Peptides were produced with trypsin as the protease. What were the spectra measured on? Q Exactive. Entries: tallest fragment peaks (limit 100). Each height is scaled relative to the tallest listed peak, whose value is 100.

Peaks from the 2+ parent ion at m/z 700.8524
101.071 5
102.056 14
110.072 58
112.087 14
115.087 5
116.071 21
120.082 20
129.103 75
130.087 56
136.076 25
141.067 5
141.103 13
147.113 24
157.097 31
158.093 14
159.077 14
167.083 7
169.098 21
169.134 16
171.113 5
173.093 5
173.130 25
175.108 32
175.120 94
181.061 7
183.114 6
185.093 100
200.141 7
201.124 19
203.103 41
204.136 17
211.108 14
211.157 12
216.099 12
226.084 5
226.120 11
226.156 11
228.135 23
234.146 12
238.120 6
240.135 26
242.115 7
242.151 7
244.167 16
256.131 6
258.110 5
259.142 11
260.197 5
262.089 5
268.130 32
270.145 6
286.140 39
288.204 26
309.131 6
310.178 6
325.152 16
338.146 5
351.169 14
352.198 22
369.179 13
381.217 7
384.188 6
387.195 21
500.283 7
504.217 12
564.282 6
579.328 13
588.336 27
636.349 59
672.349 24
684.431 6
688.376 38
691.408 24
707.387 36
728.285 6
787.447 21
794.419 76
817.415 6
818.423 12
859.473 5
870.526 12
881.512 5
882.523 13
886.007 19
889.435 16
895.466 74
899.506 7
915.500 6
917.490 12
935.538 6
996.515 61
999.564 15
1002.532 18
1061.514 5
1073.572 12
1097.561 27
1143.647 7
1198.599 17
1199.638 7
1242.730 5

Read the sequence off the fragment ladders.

From precursor m/z 700.8524 and charge 2+, the neutral mass comes to 1399.690 Da.

The y ions, taken from the C-terminus, build up from water plus a proton (19.018):
y1 175.120: +156.102 = R
y2 288.204: +113.084 = L/I
y? 579.328: +291.124 = maybe Q + Y; order not shown
y? 636.349: +57.021 = G
y? 707.387: +71.038 = A
y? 794.419: +87.032 = S
y? 895.466: +101.047 = T
y? 996.515: +101.049 = T
y? 1097.561: +101.046 = T
Gap between the last y ion and the whole peptide (MH+): 303.14 = maybe M(+15.99) + R; order not shown

Sequence with mass gaps: {303.14}TTTSAG{291.124}LR. Mass does not tell L from I, so L stands for either.

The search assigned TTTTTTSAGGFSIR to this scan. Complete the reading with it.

Gap 303.14 -> TTT (303.143)
Gap 291.124 -> GFS (291.122)
Whole peptide: calculated 1399.694 Da, measured 1399.690.

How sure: 0.99
Identified fragments: 112.087: immonium R-NH3, 120.082: immonium F, 158.093: y1-NH3, 175.108: a2, 175.120: y1, 185.093: b2-H2O, 203.103: b2, 216.099: SAG internal, 286.140: b3-H2O, 288.204: y2, 579.328: y5, 636.349: y6, 707.387: y7, 794.419: y8, 895.466: y9, 996.515: y10, 1097.561: y11